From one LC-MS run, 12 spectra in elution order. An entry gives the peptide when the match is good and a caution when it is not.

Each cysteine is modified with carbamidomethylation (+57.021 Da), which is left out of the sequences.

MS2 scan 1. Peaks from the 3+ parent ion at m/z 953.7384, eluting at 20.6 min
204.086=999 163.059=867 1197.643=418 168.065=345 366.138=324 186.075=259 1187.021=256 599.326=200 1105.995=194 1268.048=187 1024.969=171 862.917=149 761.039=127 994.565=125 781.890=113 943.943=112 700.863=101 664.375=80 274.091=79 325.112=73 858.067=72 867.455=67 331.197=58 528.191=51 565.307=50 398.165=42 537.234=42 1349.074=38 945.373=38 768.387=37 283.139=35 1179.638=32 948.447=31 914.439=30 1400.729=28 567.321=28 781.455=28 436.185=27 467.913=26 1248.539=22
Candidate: NVTLHVPSK plus an N-glycan near 1865 Da; its composition is open [highly likely]
Peak identities: 168.065 is oxonium HexNAc-2H2O, 186.075 is oxonium HexNAc-H2O, 204.086 is oxonium HexNAc, 331.197 is y3, 366.138 is oxonium HexHexNAc, 528.191 is oxonium Hex2HexNAc, 565.307 is b5, 567.321 is y5, 599.326 is Y1++, 664.375 is b6, 700.863 is Y2++, 781.455 is y7, 781.890 is Y3++, 862.917 is Y4++, 943.943 is Y5++, 994.565 is Y0, 1197.643 is Y1, 1400.729 is Y2

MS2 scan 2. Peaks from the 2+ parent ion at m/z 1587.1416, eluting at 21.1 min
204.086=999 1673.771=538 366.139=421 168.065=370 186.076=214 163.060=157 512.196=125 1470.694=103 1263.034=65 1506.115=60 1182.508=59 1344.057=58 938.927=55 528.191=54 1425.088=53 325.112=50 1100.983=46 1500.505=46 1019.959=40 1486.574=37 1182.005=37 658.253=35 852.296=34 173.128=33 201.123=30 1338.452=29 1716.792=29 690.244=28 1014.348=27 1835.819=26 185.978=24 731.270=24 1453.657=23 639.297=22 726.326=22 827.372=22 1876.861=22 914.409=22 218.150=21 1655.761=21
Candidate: TVLENSTSYEEAK, glycosylated (about 1703 Da of glycan, composition uncertain) [highly likely]
Peak identities: 168.065 is oxonium HexNAc-2H2O, 173.128 is a2, 186.076 is oxonium HexNAc-H2O, 201.123 is b2, 204.086 is oxonium HexNAc, 218.150 is y2, 366.139 is oxonium HexHexNAc, 528.191 is oxonium Hex2HexNAc, 639.297 is y5, 726.326 is y6, 827.372 is y7, 914.409 is y8, 938.927 is Y2++, 1019.959 is Y3++, 1100.983 is Y4++, 1182.005 is Y5++, 1182.508 is Y5++ isotope, 1470.694 is Y0, 1673.771 is Y1, 1876.861 is Y2

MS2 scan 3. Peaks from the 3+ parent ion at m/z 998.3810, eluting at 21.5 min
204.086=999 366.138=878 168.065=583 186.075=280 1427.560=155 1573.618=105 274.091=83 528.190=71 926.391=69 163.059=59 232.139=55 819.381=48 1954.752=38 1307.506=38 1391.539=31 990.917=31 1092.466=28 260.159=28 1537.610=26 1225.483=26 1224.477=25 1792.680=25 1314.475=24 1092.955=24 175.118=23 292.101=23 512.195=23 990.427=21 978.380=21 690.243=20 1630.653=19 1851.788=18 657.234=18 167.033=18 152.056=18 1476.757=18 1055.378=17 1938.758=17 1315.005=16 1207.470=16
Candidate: NMSACWQDGR with an N-glycan of about 1769 Da, composition not settled [highly likely]
Peak identities: 168.065 is oxonium HexNAc-2H2O, 175.118 is y1, 186.075 is oxonium HexNAc-H2O, 204.086 is oxonium HexNAc, 232.139 is y2, 366.138 is oxonium HexHexNAc, 512.195 is oxonium HexHexNAcFuc, 528.190 is oxonium Hex2HexNAc, 1224.477 is Y0, 1225.483 is Y0 isotope, 1427.560 is Y1, 1573.618 is Y1+Fuc, 1630.653 is Y2, 1792.680 is Y3, 1954.752 is Y4

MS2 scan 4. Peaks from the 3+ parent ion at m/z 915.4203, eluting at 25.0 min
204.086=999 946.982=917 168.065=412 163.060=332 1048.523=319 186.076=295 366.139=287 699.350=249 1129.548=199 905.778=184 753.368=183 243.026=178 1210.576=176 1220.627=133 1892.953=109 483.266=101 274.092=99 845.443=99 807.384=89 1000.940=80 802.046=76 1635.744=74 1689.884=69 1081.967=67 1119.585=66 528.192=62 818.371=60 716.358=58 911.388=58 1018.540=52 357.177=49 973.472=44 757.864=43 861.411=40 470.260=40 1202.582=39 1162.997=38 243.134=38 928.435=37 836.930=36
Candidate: LENITTGTYTIHAQK with an N-glycan of about 1054 Da, composition not settled [highly likely]
Peak identities: 168.065 is oxonium HexNAc-2H2O, 186.076 is oxonium HexNAc-H2O, 204.086 is oxonium HexNAc, 243.134 is b2, 357.177 is b3, 366.139 is oxonium HexHexNAc, 470.260 is b4, 483.266 is y4, 528.192 is oxonium Hex2HexNAc, 699.350 is b13-H2O++, 753.368 is Y3+++, 807.384 is Y4+++, 845.443 is Y0++, 861.411 is Y5+++, 946.982 is Y1++, 1018.540 is y9, 1048.523 is Y2++, 1119.585 is y10, 1129.548 is Y3++, 1210.576 is Y4++, 1220.627 is y11, 1689.884 is Y0, 1892.953 is Y1

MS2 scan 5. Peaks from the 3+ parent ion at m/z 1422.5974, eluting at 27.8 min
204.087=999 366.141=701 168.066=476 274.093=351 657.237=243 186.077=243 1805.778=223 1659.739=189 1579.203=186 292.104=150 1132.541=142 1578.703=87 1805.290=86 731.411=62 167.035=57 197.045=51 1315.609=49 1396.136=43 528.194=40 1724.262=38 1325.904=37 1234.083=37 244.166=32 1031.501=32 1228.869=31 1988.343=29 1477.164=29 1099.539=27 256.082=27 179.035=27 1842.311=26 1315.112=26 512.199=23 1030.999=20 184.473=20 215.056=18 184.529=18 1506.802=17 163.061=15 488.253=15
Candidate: no peptide assigned

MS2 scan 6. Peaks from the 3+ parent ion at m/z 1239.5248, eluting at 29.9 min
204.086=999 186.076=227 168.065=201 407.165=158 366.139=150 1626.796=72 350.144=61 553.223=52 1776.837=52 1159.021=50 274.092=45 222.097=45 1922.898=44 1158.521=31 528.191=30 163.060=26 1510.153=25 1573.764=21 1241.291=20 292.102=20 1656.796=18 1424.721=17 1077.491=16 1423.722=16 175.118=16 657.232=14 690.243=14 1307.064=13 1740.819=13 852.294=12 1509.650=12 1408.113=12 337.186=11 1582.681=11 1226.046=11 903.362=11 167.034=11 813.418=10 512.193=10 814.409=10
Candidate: unknown

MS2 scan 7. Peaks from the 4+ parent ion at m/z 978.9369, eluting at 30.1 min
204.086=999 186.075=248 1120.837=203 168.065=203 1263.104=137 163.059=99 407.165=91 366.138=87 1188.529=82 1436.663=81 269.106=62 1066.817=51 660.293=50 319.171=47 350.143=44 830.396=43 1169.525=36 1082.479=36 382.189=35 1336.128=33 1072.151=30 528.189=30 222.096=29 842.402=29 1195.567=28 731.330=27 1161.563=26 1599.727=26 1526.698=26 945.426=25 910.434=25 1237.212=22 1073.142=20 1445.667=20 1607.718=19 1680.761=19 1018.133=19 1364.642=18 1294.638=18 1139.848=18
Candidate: MHIFQNGSLVIHDVAPEDSGR carrying about 1591 Da of N-glycan of unsettled composition [highly likely]
Peak identities: 168.065 is oxonium HexNAc-2H2O, 186.075 is oxonium HexNAc-H2O, 204.086 is oxonium HexNAc, 269.106 is b2, 319.171 is y3, 366.138 is oxonium HexHexNAc, 382.189 is b3, 528.189 is oxonium Hex2HexNAc, 660.293 is y6, 731.330 is y7, 830.396 is y8, 842.402 is Y1+++, 945.426 is y9, 1018.133 is Y4+++, 1072.151 is Y5+++, 1082.479 is y10, 1161.563 is Y0++, 1195.567 is y11, 1263.104 is Y1++, 1294.638 is y12, 1336.128 is Y1+Fuc++, 1364.642 is Y2++, 1445.667 is Y3++, 1526.698 is Y4++, 1607.718 is Y5++

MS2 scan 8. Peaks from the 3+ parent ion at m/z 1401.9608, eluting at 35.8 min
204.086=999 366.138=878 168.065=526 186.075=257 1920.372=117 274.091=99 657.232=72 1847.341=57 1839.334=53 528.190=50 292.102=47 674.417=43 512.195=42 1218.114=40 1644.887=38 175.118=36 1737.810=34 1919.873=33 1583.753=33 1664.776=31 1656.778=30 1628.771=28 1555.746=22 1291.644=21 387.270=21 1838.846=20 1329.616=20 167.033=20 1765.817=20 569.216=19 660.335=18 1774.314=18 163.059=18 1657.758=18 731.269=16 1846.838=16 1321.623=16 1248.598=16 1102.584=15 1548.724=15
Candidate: no confident match

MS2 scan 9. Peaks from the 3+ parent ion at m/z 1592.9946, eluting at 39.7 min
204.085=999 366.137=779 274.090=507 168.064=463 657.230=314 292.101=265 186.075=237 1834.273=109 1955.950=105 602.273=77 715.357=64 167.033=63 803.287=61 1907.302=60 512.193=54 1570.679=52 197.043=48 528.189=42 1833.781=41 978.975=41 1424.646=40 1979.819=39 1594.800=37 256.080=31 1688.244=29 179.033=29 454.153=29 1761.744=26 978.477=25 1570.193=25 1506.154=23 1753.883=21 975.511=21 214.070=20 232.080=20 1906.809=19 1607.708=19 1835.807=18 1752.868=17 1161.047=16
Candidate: YTGNASALFILPDQDK, glycosylated (about 3024 Da of glycan, composition uncertain) [highly likely]
Peak identities: 168.064 is oxonium HexNAc-2H2O, 186.075 is oxonium HexNAc-H2O, 204.085 is oxonium HexNAc, 274.090 is oxonium NeuAc-H2O, 292.101 is oxonium NeuAc, 366.137 is oxonium HexHexNAc, 512.193 is oxonium HexHexNAcFuc, 528.189 is oxonium Hex2HexNAc, 602.273 is y5, 657.230 is oxonium HexHexNAcNeuAc, 715.357 is y6, 975.511 is y8, 978.477 is Y1++, 978.975 is Y1++ isotope, 1161.047 is Y3++, 1752.868 is Y0, 1753.883 is Y0 isotope, 1955.950 is Y1

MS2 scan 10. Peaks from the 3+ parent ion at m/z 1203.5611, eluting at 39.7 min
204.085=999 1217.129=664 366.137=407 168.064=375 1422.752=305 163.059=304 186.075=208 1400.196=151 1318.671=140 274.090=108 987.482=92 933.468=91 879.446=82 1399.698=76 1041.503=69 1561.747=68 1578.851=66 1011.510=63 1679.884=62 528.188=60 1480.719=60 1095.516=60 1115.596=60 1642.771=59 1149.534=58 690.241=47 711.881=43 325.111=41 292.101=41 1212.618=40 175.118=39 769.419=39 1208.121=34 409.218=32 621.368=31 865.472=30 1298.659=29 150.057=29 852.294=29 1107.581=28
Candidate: LNVSHTGVPLGEEYILVFSR carrying about 1378 Da of N-glycan of unsettled composition [highly likely]
Peak identities: 168.064 is oxonium HexNAc-2H2O, 175.118 is y1, 186.075 is oxonium HexNAc-H2O, 204.085 is oxonium HexNAc, 366.137 is oxonium HexHexNAc, 409.218 is y3, 528.188 is oxonium Hex2HexNAc, 621.368 is y5, 711.881 is y12++, 879.446 is Y2+++, 933.468 is Y3+++, 987.482 is Y4+++, 1041.503 is Y5+++, 1115.596 is Y0++, 1212.618 is y10, 1217.129 is Y1++, 1318.671 is Y2++, 1399.698 is Y3++, 1400.196 is Y3++ isotope, 1422.752 is y12, 1480.719 is Y4++, 1561.747 is Y5++, 1578.851 is y14, 1679.884 is y15

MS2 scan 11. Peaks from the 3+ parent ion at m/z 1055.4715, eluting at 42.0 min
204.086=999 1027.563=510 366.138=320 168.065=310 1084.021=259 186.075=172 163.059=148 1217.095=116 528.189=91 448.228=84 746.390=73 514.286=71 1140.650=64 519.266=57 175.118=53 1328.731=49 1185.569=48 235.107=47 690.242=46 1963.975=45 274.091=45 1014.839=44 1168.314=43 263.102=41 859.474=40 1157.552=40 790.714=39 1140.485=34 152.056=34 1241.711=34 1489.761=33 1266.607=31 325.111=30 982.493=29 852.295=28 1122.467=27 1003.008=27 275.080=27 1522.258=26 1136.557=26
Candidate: DFVNCSTLPALNLASWR carrying about 1200 Da of N-glycan of unsettled composition [highly likely]
Peak identities: 168.065 is oxonium HexNAc-2H2O, 175.118 is y1, 186.075 is oxonium HexNAc-H2O, 204.086 is oxonium HexNAc, 235.107 is a2, 263.102 is b2, 275.080 is int. NC, 366.138 is oxonium HexHexNAc, 448.228 is y3, 514.286 is y9++, 519.266 is y4, 528.189 is oxonium Hex2HexNAc, 746.390 is y6, 790.714 is Y2+++, 859.474 is y7, 982.493 is Y0++, 1027.563 is y9, 1084.021 is Y1++, 1140.650 is y10, 1185.569 is Y2++, 1328.731 is y12, 1963.975 is Y0

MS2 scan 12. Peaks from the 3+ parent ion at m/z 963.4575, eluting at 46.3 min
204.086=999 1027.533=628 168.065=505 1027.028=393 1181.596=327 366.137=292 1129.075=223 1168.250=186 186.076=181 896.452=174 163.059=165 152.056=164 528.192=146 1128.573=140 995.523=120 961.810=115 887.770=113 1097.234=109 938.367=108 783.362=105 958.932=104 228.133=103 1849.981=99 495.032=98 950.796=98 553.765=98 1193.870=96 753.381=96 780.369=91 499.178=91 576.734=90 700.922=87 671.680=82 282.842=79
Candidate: LNITNIWVLDYFGGPK with an N-glycan of about 1038 Da, composition not settled [highly likely]
Peak identities: 168.065 is oxonium HexNAc-2H2O, 186.076 is oxonium HexNAc-H2O, 204.086 is oxonium HexNAc, 228.133 is b2, 366.137 is oxonium HexHexNAc, 528.192 is oxonium Hex2HexNAc, 783.362 is y7, 896.452 is y8, 995.523 is y9, 1027.028 is Y1++, 1027.533 is Y1++ isotope, 1128.573 is Y2++, 1129.075 is Y2++ isotope, 1181.596 is y10, 1849.981 is Y0

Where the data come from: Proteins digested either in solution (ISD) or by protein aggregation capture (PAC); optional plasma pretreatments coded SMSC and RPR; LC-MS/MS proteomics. For digestion, trypsin was used. The spectra were recorded with HCD fragmentation.